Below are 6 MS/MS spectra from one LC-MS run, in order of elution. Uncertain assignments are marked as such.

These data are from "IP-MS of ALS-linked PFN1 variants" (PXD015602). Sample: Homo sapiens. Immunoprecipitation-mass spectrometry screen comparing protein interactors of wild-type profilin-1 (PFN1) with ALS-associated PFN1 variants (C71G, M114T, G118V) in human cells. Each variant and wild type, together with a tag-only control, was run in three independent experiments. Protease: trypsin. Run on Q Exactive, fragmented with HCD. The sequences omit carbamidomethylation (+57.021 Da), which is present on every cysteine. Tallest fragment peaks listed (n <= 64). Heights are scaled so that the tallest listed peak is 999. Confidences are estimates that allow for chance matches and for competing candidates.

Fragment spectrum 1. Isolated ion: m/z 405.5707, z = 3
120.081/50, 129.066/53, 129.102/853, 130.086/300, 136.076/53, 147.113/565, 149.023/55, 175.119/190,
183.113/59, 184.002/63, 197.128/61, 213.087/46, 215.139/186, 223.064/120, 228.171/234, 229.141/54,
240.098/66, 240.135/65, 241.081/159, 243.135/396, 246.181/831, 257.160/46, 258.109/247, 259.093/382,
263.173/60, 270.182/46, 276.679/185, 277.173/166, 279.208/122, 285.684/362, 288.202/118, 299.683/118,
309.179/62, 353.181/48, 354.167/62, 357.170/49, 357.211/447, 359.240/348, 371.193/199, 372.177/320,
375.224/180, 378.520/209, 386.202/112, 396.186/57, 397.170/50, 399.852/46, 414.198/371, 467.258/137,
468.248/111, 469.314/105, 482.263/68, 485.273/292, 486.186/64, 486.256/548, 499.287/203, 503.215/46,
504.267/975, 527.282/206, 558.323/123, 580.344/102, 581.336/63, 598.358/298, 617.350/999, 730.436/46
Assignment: VKQELLEEVK
Posterior probability: 99%
Marked peaks: y1-H2O = 129.102, y1-NH3 = 130.086, y1 = 147.113, internal EL-CO = 215.139, b2 = 228.171, internal QE-H2O = 240.098, internal EE-H2O = 241.081, internal EL = 243.135, y2 = 246.181, internal KQ = 257.160, internal QE = 258.109, internal EE = 259.093, b5++ = 299.683, y5++ = 309.179, internal QEL-H2O = 353.181, internal LEE-H2O = 354.167, y3-H2O = 357.211, internal QEL = 371.193, internal LEE = 372.177, y3 = 375.224, internal KQE = 386.202, b4-H2O = 467.258, b4-NH3 = 468.248, b4 = 485.273, y4-H2O = 486.256, internal KQEL = 499.287, y4 = 504.267, y9++ = 558.323, b5-H2O = 580.344, b5-NH3 = 581.336, b5 = 598.358, y5 = 617.350, y6 = 730.436

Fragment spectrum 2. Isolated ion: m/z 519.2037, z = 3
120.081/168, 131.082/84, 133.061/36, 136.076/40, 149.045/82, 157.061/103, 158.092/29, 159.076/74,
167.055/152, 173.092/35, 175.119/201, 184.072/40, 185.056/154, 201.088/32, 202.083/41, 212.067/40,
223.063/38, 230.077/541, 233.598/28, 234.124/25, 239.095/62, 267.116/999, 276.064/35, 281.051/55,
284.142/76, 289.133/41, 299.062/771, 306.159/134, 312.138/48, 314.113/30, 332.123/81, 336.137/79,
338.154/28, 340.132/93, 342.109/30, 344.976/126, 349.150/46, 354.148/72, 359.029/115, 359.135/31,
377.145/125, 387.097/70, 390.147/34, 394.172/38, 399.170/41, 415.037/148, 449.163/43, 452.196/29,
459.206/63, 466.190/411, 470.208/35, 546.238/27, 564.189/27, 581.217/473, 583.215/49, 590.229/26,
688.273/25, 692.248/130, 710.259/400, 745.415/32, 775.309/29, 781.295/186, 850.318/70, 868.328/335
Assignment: unidentified

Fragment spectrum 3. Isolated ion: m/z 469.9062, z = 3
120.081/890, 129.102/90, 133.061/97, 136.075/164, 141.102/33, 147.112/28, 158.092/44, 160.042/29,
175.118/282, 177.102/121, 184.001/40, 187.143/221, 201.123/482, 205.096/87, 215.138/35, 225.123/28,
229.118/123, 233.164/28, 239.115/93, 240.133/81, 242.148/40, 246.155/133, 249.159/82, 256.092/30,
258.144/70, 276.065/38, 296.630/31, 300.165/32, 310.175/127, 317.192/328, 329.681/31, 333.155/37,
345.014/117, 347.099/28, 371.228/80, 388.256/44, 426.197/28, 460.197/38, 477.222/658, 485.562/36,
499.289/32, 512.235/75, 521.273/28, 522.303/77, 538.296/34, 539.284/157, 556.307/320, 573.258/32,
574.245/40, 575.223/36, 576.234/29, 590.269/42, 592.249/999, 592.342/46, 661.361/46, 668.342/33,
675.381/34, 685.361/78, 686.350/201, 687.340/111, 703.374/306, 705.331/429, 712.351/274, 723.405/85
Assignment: KEIQGFLDCAAR
Posterior probability: 99%
Marked peaks: immonium F = 120.081, y1-NH3 = 158.092, y1 = 175.118, internal GF-CO = 177.102, internal LD-CO = 201.123, internal GF = 205.096, internal LD = 229.118, y4++ = 239.115, b2-H2O = 240.133, internal IQ = 242.148, y2 = 246.155, b2 = 258.144, internal DC = 276.065, y5++ = 296.630, y3-NH3 = 300.165, y3 = 317.192, internal QGF = 333.155, internal DCA = 347.099, b3 = 371.228, y4-NH3 = 460.197, y4 = 477.222, b4 = 499.289, b5-H2O = 538.296, b5-NH3 = 539.284, b5 = 556.307, y5-NH3 = 575.223, y5 = 592.249, a6 = 675.381, b6-H2O = 685.361, b6-NH3 = 686.350, b6 = 703.374, y6 = 705.331

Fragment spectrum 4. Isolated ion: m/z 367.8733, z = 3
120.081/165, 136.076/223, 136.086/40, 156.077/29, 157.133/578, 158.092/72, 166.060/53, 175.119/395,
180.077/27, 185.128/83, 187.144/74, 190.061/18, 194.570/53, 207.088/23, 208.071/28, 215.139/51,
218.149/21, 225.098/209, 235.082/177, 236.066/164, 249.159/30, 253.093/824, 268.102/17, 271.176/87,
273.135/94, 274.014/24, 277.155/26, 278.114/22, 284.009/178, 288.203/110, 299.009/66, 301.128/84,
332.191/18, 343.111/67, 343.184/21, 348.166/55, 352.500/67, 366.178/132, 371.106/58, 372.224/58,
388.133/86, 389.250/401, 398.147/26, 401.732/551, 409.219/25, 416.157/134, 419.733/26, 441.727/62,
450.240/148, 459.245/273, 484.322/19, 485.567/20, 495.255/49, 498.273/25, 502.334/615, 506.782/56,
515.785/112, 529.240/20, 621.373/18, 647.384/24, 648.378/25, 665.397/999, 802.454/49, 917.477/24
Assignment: ALDHYLTLR
Posterior probability: 99%
Marked peaks: immonium Y = 136.076, a2 = 157.133, y1-NH3 = 158.092, y1 = 175.119, b2 = 185.128, internal LT-CO = 187.144, internal LT = 215.139, internal DH-CO = 225.098, internal YL-CO = 249.159, internal DH = 253.093, y2-NH3 = 271.176, internal HY-CO = 273.135, internal YL = 277.155, y2 = 288.203, internal HY = 301.128, internal LDH = 366.178, y3-NH3 = 372.224, y3 = 389.250, y6++ = 401.732, internal DHY = 416.157, y7-H2O++ = 450.240, y7++ = 459.245, y4-H2O = 484.322, y4 = 502.334, y8-H2O++ = 506.782, y8++ = 515.785, internal LDHY = 529.240, y5-H2O = 647.384, y5 = 665.397, y6 = 802.454, y7 = 917.477

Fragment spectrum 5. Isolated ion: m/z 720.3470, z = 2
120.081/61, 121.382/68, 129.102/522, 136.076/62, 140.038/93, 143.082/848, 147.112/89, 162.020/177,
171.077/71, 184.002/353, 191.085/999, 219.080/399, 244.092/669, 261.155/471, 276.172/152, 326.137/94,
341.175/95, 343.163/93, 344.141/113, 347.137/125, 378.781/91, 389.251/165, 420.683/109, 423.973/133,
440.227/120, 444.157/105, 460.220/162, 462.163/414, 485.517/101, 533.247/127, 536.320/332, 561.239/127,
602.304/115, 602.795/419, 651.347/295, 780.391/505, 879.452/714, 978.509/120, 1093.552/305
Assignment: SMQDVVEDFKNK
Posterior probability: 99%
Marked peaks: immonium F = 120.081, y1-H2O = 129.102, y1 = 147.112, a2 = 191.085, b2 = 219.080, internal QD = 244.092, y2 = 261.155, internal FK = 276.172, internal QDV = 343.163, b3 = 347.137, y3 = 389.251, y7++ = 440.227, b4-H2O = 444.157, b4 = 462.163, y4 = 536.320, b5 = 561.239, y10-H2O++ = 602.304, y10-NH3++ = 602.795, y5 = 651.347, y6 = 780.391, y7 = 879.452, y8 = 978.509, y9 = 1093.552

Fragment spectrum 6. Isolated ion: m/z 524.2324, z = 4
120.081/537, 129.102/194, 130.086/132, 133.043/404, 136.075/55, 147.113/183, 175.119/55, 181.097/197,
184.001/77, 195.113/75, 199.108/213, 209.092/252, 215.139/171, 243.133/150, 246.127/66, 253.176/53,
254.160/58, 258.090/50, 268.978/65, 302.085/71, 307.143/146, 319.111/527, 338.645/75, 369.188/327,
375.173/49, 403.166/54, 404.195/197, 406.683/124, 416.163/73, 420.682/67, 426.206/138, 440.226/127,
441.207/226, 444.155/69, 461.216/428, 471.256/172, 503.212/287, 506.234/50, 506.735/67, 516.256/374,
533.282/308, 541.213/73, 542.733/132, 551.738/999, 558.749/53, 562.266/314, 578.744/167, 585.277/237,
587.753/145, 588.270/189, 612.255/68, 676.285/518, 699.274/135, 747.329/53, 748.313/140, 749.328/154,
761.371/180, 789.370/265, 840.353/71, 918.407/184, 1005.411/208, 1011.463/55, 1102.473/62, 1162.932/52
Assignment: no peptide assigned